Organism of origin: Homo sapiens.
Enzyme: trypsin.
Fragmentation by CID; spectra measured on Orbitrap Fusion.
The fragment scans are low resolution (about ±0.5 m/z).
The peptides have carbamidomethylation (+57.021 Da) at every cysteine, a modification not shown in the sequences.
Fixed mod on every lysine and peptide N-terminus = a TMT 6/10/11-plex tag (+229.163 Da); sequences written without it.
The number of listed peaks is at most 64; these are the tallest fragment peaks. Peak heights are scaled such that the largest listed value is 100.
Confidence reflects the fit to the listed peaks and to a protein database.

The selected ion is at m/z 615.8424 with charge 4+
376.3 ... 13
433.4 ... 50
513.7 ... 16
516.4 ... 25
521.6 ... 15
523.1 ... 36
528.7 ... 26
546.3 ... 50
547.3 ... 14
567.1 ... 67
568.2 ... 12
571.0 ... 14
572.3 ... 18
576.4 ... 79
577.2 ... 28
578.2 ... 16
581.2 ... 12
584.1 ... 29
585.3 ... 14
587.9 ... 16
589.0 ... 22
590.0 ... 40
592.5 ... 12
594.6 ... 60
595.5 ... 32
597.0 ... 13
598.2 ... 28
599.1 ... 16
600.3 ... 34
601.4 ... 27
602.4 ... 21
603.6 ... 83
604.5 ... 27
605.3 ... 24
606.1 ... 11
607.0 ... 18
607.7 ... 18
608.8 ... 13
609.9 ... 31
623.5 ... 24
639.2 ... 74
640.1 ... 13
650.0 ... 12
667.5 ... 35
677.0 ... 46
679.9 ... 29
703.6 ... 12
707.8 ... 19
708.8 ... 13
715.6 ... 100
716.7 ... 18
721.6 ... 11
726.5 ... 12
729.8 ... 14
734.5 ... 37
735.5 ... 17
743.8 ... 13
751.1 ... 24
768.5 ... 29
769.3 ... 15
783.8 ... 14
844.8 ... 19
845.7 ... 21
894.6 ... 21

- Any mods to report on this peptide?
  No, there is none to report.

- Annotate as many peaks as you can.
  376.3 y1, 433.4 y2, 523.1 b11+++, 546.3 y3, 547.3 y3 M+1, 567.1 b7++, 603.6 y4, 604.5 y4 M+1, 623.5 b8++, 639.2 b14+++, 677.0 b15+++, 679.9 b9++, 715.6 b10++, 734.5 y5, 735.5 y5 M+1, 845.7 y14++, 894.6 y6

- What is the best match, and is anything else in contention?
  KSPGSGCILAHCMGLGK
Posterior probability: 99%
Next best: none

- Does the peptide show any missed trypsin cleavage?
  1 left uncut: after K1.